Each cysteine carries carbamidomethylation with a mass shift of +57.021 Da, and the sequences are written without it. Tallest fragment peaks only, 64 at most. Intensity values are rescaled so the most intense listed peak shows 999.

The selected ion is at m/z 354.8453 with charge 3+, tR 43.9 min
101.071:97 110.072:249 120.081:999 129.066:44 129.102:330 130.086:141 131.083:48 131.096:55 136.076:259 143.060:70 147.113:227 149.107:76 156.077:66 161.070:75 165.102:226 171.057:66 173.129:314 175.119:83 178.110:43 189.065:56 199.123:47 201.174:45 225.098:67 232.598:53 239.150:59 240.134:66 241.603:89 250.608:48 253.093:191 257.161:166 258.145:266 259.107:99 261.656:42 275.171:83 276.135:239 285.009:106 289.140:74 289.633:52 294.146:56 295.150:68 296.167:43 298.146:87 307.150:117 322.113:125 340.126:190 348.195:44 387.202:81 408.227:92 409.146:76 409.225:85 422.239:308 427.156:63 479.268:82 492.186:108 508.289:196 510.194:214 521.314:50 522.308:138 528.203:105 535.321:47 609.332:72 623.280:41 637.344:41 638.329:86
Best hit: SDHSTLFQK [0.99]
Error: -0.1 ppm; Cleavages seen: 6 of 8; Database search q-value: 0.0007; Neutral mass: 1061.514 Da; Order not fixed by the main ion series: S1-H3
Fragment ions: 101.071 [imm(Q)] | 110.072 [imm(H)] | 120.081 [imm(F)] | 129.102 [y1-H2O+] | 130.086 [y1-NH3+] | 147.113 [y1+] | 257.161 [y2-H2O+] | 258.145 [y2-NH3+] | 275.171 [y2+] | 322.113 [b3-H2O+] | 340.126 [b3+] | 409.146 [b4-H2O+] | 422.239 [y3+] | 427.156 [b4+] | 510.194 [b5-H2O+] | 528.203 [b5+] | 535.321 [y4+] | 623.280 [b6-H2O+]

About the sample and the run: Sampled organism(s): Physcomitrium patens. Sample conditions: material: protonema; treatment: high light; time: 1 h; mixed genotypes: wild type background (plastid roGFP2 sensor line) and gr1 knockout. Peptides were produced with trypsin as the protease. Measured on Q Exactive (HCD).